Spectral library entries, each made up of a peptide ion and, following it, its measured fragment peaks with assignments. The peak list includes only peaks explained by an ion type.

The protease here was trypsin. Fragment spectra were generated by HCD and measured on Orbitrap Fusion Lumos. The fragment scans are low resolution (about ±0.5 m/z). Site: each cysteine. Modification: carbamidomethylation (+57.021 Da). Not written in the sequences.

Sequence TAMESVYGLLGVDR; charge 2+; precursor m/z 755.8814
(173.07,149) b2
(175.05,94) y1
(304.17,64) b3
(389.24,70) y3
(429.24,71) y4-NH3
(446.23,229) y4
(502.24,128) b5-H2O
(520.29,66) b5
(559.38,122) y5
(672.44,95) y6
(729.49,468) y7
(730.49,89) y7 13C
(892.61,1000) y8
(893.60,265) y8 13C
(991.61,280) y9
(992.51,127) y9 13C
(1078.62,498) y10
(1079.61,213) y10 13C
(1207.68,281) y11
(1208.71,193) y11 13C
(1338.79,137) y12
(1339.81,87) y12 13C
How sure: 0.99

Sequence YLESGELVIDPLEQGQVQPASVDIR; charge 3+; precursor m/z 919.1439
(277.09,114) b2
(288.22,424) y2
(379.37,107) y7++
(403.27,100) y3
(589.39,182) y5
(660.38,124) y6
(757.52,1000) y7
(758.44,487) y7 13C
(867.52,158) y8-H2O or y16-H2O++
(873.55,98) b8-H2O
(876.50,121) y16++
(885.57,514) y8
(891.49,173) b8
(984.61,450) y9
(985.71,140) y9 13C
(1112.60,104) y10
(1119.68,130) b10
(1169.64,304) y11
(1170.63,190) y11 13C
(1297.78,134) y12
(1298.94,89) y12 13C
How sure: 0.99

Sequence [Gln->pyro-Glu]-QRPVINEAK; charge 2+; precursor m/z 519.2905
(200.17,46) y2-H2O
(218.22,407) y2
(240.22,50) a2
(268.19,287) b2
(329.28,55) y3-H2O
(410.93,120) b7++
(447.23,41) b4-NH3
(461.30,88) y4
(464.39,116) b4
(465.36,22) b4 13C
(510.64,126) prec-H2O++
(549.44,48) a5
(574.37,60) y5
(577.43,208) b5
(578.42,65) b5 13C
(691.46,336) b6
(692.49,143) b6 13C
(770.53,269) y7
(771.47,121) y7 13C
(792.53,254) a7
(803.46,23) b7-NH3
(820.48,1000) b7
(821.46,473) b7 13C
(874.56,22) b8-NH3
(891.53,454) b8
(892.51,229) b8 13C
(908.54,31) y8-H2O
(909.50,103) y8-NH3
(910.53,42) y8-NH3 13C
How sure: 0.99